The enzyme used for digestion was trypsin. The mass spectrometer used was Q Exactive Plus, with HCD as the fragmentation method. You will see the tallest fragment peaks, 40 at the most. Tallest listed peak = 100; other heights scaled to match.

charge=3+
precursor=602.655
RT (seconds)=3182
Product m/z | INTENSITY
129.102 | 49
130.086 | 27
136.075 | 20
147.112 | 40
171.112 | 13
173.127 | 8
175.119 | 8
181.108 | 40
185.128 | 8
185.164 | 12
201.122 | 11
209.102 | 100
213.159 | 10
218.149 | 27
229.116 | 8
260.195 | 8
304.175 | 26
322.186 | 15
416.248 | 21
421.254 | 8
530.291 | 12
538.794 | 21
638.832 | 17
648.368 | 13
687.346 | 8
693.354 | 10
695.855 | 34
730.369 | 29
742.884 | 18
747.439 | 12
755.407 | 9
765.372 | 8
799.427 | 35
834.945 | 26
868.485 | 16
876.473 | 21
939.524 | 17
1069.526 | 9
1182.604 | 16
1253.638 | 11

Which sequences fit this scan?
1. HALVEALRADAENPTAK: 0.99

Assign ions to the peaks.
| m/z | ion |
|---|---|
| 129.102 | y1-H2O |
| 130.086 | y1-NH3 |
| 147.112 | y1 |
| 181.108 | a2 |
| 185.128 | internal-AL |
| 185.164 | internal-LV-CO |
| 201.122 | y2-NH3 |
| 209.102 | b2 |
| 213.159 | internal-LV |
| 218.149 | y2 |
| 229.116 | internal-VE |
| 304.175 | b3-H2O |
| 322.186 | b3 |
| 416.248 | y4 |
| 421.254 | b4 |
| 530.291 | y5 |
| 538.794 | b10++ |
| 638.832 | b12++ |
| 687.346 | b13-NH3++ |
| 693.354 | y13++ |
| 695.855 | b13++ |
| 730.369 | y7 |
| 742.884 | y14++ |
| 799.427 | y15++ |
| 834.945 | y16++ |

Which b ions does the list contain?
b2, b3, b4, b10, b12 and b13.

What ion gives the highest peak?
m/z: 209.102 | Ion: b2 | Description: the first 2 residues (HA), charge 1+

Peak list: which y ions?
y1, y2, y4, y5, y7, y13, y14, y15 and y16.